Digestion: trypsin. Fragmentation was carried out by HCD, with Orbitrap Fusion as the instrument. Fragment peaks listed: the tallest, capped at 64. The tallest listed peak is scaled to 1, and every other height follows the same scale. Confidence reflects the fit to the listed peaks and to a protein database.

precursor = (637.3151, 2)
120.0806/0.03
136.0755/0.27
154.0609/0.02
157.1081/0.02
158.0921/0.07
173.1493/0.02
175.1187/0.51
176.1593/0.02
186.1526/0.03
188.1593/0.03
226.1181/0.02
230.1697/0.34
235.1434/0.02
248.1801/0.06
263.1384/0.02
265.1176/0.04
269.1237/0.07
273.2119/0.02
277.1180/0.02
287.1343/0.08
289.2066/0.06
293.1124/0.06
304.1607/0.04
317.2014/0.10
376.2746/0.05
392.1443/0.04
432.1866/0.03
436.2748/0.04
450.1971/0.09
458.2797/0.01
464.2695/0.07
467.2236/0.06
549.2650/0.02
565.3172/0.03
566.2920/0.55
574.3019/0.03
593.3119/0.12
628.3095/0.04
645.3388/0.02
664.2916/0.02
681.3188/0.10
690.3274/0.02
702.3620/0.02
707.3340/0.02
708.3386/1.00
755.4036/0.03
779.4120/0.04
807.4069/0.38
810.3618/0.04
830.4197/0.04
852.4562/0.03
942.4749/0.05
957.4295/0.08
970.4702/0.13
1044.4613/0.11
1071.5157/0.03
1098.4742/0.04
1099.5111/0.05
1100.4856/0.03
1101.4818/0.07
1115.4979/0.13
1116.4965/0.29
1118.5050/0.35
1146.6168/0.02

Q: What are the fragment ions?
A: 175.1187 is y1 +R; 304.1607 is y2 +E; 467.2236 is y3 +Y; 566.2920 is y4 +V; 681.3188 is y5 +D; 810.3618 is y6 +E; 957.4295 is y7 +F; 317.2014 is b1 +(tmt)-S; 464.2695 is b2 +F; 593.3119 is b3 +E; 708.3386 is b4 +D; 807.4069 is b5 +V; 970.4702 is b6 +Y; 1099.5111 is b7 +E; 157.1081 is y1-H2O; 158.0921 is y1-NH3; 287.1343 is y2-NH3; 450.1971 is y3-NH3; 549.2650 is y4-NH3; 664.2916 is y5-NH3; 690.3274 is b4-H2O; 289.2066 is a1; 436.2748 is a2; 565.3172 is a3; 779.4120 is a5; 942.4749 is a6; 1071.5157 is a7; 628.3095 is prec-H2O++; 235.1434 is internal-VY-CO; 263.1384 is internal-VY; 265.1176 is internal-YE-CO; 277.1180 is internal-FE; 293.1124 is internal-YE; 392.1443 is internal-FED; 120.0806 is imm. F; 136.0755 is imm. Y; 230.1697 is cleaved tag

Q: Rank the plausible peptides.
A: (tmt)-SFEDVYER
Assignment confidence: 99%
Other possibilities: nothing close

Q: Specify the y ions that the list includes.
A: y1, y2, y3, y4, y5, y6 and y7.

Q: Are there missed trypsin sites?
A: None were missed.